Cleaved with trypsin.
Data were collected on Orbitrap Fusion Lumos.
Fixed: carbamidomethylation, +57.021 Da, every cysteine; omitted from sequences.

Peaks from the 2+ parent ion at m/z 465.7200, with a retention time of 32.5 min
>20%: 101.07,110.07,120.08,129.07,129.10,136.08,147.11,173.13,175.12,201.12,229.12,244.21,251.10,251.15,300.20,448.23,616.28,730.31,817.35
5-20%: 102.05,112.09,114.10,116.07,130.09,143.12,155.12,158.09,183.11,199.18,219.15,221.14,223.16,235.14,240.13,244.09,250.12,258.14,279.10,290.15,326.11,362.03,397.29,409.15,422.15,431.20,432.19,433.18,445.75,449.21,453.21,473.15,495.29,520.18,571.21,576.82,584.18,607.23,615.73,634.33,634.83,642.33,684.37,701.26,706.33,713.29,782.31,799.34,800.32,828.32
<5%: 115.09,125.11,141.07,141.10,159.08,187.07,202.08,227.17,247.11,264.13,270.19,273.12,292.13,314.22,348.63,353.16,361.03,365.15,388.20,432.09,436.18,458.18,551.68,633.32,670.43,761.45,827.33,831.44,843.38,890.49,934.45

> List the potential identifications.
LSNYYDR
Confidence: 0.99

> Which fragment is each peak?
175.12 -> y1+; 201.12 -> b2+; 817.35 -> y6+; 136.08 -> immonium Y; 730.31 -> y5+; 173.13 -> a2+; 616.28 -> y4+; 453.21 -> y3+; 158.09 -> y1-NH3+; 713.29 -> y5-NH3+; 800.32 -> y6-NH3+; 290.15 -> y2+; 799.34 -> y6-H2O+; 183.11 -> b2-H2O+; 112.09 -> immonium R-NH3; 436.18 -> y3-NH3+; 273.12 -> y2-NH3+; 365.15 -> int SNY

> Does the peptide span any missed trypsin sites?
The peptide contains none.